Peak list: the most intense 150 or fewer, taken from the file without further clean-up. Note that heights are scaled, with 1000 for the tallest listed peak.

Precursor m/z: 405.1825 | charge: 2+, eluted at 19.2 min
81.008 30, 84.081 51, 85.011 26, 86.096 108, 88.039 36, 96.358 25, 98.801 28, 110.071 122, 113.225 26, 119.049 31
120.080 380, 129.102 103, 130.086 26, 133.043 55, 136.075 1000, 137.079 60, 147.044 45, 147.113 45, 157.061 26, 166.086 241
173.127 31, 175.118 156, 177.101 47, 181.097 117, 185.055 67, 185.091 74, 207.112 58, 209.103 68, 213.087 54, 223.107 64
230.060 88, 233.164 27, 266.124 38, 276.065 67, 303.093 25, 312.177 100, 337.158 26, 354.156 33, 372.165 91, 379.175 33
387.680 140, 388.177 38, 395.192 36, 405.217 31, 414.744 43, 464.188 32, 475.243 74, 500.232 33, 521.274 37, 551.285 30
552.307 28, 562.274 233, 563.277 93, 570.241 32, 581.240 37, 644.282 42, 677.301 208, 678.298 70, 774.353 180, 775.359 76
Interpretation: unidentified
Observed mass: 808.350 Da

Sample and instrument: Sampled organism(s): Homo sapiens. Sample details: strain: HEK293T; material: cells; genotype: overexpression of FLAG-tagged LARS; extract: anti-FLAG affinity purification, in-gel digest of LARS band. Proteins were subjected to digestion with trypsin. Acquisition was done on Orbitrap Eclipse.